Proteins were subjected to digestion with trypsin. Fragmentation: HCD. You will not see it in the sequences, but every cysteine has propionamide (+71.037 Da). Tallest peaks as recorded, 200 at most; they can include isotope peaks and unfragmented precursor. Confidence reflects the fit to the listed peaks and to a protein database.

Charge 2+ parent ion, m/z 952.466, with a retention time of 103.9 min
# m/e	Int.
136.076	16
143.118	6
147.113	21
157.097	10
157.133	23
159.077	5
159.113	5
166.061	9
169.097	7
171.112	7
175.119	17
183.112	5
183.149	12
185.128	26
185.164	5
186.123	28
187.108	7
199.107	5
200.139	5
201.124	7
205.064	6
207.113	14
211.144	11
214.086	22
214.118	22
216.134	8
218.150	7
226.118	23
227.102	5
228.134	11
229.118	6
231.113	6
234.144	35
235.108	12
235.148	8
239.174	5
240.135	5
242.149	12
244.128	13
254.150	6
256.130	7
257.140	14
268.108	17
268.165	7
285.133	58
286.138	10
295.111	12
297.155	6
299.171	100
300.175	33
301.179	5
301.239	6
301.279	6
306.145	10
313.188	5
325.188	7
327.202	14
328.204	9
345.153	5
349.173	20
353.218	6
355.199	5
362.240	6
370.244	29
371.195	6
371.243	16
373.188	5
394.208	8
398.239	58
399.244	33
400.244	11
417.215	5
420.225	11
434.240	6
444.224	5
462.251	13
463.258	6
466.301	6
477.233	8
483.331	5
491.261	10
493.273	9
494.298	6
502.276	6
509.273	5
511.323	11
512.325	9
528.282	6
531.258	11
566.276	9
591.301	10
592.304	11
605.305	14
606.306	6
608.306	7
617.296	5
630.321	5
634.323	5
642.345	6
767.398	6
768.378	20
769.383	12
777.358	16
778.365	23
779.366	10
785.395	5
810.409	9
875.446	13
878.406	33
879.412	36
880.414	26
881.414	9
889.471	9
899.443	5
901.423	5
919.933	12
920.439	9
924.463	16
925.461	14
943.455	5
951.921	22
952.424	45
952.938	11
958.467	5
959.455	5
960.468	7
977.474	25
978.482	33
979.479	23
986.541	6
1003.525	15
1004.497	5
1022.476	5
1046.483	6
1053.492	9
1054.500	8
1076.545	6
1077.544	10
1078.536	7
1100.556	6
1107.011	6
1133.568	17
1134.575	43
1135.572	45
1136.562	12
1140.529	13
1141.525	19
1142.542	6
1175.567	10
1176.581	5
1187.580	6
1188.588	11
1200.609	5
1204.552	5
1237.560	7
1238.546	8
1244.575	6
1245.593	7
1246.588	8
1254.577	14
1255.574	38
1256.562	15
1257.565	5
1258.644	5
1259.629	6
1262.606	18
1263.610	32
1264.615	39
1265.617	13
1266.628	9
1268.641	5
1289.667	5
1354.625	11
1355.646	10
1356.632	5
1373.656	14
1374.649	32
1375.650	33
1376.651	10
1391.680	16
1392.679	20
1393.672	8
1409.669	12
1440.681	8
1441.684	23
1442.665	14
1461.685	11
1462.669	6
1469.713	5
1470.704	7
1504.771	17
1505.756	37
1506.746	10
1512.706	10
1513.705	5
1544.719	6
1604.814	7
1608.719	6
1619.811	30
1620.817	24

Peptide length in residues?
Its length is 18 residues.

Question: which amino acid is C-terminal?
Lysine, symbol K.

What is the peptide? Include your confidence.
FHPLFSGDGGPAIDQFAK
Match confidence: highly likely, 90%

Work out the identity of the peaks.
147.113 y1+, 200.139 y2-H2O+, 201.124 y2-NH3+, 218.150 y2+, 257.140 a2+, 285.133 b2+, 286.138 b2+ 13C, 493.273 y4+, 608.306 y5+, 642.345 b5+, 768.378 b7-H2O+, 769.383 b7-H2O+ 13C, 810.409 y16++, 879.412 b17++, 889.471 y8+, 901.423 b8+, 943.455 p-H2O++, 1003.525 y10+, 1100.556 y11-H2O+, 1175.567 y12+, 1244.575 y13-H2O+, 1245.593 y13-NH3+, 1246.588 y13-NH3+ 13C, 1262.606 y13+, 1391.680 y14-H2O+, 1392.679 y14-H2O+ 13C, 1393.672 y14-H2O+ 13C2, 1409.669 y14+, 1504.771 y15-H2O+, 1505.756 y15-NH3+, 1619.811 y16+, 1620.817 y16+ 13C

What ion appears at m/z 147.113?
m/z 147.113 is identified as y1+, representing the last residue (K), charge 1+.

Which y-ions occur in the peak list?
y1, y2, y4, y5, y8, y10, y12, y13, y14 and y16.

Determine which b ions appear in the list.
b2, b5, b8 and b17.